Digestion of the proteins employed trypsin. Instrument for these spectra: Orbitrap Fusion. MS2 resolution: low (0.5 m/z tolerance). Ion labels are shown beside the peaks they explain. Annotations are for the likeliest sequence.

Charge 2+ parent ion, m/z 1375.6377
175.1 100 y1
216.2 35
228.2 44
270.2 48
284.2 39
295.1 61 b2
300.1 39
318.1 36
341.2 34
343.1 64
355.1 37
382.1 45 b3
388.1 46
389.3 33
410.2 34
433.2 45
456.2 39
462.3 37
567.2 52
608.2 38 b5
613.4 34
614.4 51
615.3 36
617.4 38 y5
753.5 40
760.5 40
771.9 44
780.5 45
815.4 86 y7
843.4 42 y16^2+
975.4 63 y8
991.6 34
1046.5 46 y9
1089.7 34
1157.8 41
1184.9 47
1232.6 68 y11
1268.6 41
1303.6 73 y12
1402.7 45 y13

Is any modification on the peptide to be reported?
Yes, it carries oxidation on M1, oxidation on M2 and carbamidomethylation on C19.

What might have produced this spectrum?
M(ox)M(ox)SPEGLEGTALVVAGEAC(cam)PTEVVDR
Confidence in the match: 99%

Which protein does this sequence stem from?
Linear gramicidin synthetase subunit D (mps2, Q3L891), residues 1779 to 1804.

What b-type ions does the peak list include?
b2, b3 and b5.

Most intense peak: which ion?
m/z 175.1 is identified as y1, representing the last residue (R), charge 1+.

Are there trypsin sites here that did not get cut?
The peptide contains none.